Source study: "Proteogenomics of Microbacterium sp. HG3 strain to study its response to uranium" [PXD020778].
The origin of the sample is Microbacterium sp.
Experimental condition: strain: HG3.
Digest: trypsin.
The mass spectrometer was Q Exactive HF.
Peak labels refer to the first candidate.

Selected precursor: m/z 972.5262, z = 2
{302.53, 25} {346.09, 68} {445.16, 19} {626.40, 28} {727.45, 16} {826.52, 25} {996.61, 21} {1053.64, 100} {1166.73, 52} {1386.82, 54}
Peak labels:
| m/z | ion |
|---|---|
| 626.40 | y5 |
| 727.45 | y6 +T |
| 826.52 | y7 +V |
| 1053.64 | y10 +GGL |
| 1166.73 | y11 +L |
| 1386.82 | y13 +GY |
| 346.09 | b3 +DDD |
| 445.16 | b4 +V |
Candidate: DDDVLGYLGGLVTPLLQR [very high, 99%]
Calculated monoisotopic mass: 1943.0364 Da
Mass error: +0.7 ppm
Intensity explained: 89%
Cleavages seen: 8 of 17
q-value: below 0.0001
Measured neutral mass: 1943.038 Da